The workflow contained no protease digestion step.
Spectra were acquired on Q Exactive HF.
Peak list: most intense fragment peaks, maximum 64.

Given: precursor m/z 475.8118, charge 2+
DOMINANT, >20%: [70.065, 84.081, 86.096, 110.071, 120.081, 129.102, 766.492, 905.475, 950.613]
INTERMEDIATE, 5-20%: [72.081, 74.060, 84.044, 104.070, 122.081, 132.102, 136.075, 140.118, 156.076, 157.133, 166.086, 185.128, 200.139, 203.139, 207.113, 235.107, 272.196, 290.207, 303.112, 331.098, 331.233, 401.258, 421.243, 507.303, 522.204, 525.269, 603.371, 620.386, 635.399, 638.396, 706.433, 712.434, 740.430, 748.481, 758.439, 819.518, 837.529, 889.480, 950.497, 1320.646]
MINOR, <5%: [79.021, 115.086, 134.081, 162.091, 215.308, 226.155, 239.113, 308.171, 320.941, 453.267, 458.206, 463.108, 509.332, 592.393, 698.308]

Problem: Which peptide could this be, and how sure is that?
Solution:
- LAKGHIKAL - very strong

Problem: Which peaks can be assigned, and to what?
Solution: 84.081 immonium K-NH3 | 86.096 immonium L/I | 110.071 immonium H | 132.102 y1 | 157.133 a2 | 185.128 b2 | 203.139 y2 | 308.171 GHI internal | 331.233 y3 | 401.258 b8-H2O++ | 507.303 b5 | 592.393 a6 | 620.386 b6 | 638.396 y6 | 748.481 b7 | 766.492 y7 | 819.518 b8 | 837.529 y8 | 950.613 precursor

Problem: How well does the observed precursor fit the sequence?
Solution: Theory gives m/z 475.8109; the error is then +1.9 ppm.

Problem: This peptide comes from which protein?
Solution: Exocyst complex component 1 (EXOC1, Q9NV70, Homo sapiens), residues 282 to 290.